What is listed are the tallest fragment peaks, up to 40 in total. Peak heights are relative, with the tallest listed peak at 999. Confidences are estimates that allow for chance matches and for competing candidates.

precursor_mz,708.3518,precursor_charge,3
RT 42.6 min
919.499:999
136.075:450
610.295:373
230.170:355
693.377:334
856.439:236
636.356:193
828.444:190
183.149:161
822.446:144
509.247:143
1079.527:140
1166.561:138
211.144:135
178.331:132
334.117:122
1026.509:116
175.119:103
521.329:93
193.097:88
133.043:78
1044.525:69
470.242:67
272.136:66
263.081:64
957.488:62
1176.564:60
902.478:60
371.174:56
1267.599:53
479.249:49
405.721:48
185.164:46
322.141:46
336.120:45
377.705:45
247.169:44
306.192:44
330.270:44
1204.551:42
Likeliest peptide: K[+229.1629]YDGYTSC[+57.0215]PLVTGYNR
Posterior probability: 95%
Other candidates: [+229.1629]-KYDGYTSC[+57.0215]PLVTGYNR - 5%
Mods: a TMT 6/10/11-plex tag on K1 and carbamidomethylation on C8
Theoretical neutral mass: 2122.0356 Da
Matched intensity: 88%
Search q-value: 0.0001
Neutral mass: 2122.034 Da
Order taken from the database: K1-Y2, L10-V11, G13-N15
Assigned peaks, taking the likeliest candidate:
919.499:999 [y8]
136.075:450 [imm Y]
610.295:373 [y5]
230.170:355 [whole tag]
693.377:334 [b4]
856.439:236 [b5]
636.356:193 [b3]
828.444:190 [a5]
183.149:161 [int. PL-CO]
822.446:144 [y7]
509.247:143 [y4]
1079.527:140 [y9]
1166.561:138 [y10]
211.144:135 [int. PL]
178.331:132 [?]
334.117:122 [?]
1026.509:116 [b7-H2O]
175.119:103 [y1]
521.329:93 [b2]
193.097:88 [?]
133.043:78 [imm C(cam)]
1044.525:69 [b7]
470.242:67 [b6-H2O++]
272.136:66 [y2-NH3]
263.081:64 [?]
957.488:62 [b6]
1176.564:60 [?]
902.478:60 [y8-NH3]
371.174:56 [int. C[+57.0215]PL]
1267.599:53 [y11]
479.249:49 [b6++]
405.721:48 [?]
185.164:46 [?]
322.141:46 [int. GYT]
336.120:45 [int. YDG]
377.705:45 [?]
247.169:44 [?]
306.192:44 [?]
330.270:44 [a1]
1204.551:42 [b8]

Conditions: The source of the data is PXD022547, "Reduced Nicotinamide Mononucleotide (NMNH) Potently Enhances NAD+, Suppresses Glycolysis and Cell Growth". Sample from Homo sapiens. Experimental condition: material: cultured cells. For digestion, trypsin was used. The measurements used Orbitrap Fusion Lumos as the mass spectrometer and HCD for fragmentation.